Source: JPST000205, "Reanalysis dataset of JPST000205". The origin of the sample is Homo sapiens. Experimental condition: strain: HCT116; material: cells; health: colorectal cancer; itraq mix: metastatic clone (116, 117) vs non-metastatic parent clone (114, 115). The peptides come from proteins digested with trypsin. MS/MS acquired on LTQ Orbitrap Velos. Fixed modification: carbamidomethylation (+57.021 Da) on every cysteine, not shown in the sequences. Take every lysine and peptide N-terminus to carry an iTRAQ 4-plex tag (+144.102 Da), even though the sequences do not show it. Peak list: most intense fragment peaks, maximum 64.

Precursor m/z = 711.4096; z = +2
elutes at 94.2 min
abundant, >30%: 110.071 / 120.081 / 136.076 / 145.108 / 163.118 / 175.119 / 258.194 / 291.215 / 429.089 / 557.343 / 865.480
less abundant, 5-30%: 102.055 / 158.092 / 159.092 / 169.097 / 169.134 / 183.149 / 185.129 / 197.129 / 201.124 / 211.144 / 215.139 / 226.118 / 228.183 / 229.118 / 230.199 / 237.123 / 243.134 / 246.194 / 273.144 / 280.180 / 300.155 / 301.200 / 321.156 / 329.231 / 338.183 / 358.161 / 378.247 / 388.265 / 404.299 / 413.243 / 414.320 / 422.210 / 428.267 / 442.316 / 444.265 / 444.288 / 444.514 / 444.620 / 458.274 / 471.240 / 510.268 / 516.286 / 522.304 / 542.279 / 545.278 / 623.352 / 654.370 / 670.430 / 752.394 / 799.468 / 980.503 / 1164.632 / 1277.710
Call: LALDIEIATYR 95% or LALDLEIATYR 5%
Mass alone cannot separate the I and L versions.
Elemental formula: C62[13C]3H108N15[15N]O19
Precursor error: -0.1 ppm
Explained intensity: 41%
Bond coverage: 9 of 10
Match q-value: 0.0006
Measured neutral mass: 1420.805 Da
Stretches of unproven order: A8-T9
Ions assigned (best match):
102.055 imm E
136.076 imm Y
145.108 tag ion
158.092 y1-NH3
175.119 y1
230.199 a1
258.194 b1
300.155 ALD internal
321.156 y2-NH3
329.231 b2
338.183 y2
358.161 DIE internal
413.243 ALDI internal
414.320 a3
442.316 b3
510.268 y4
557.343 b4
623.352 y5
670.430 b5
752.394 y6
799.468 b6
865.480 y7
980.503 y8
1164.632 y10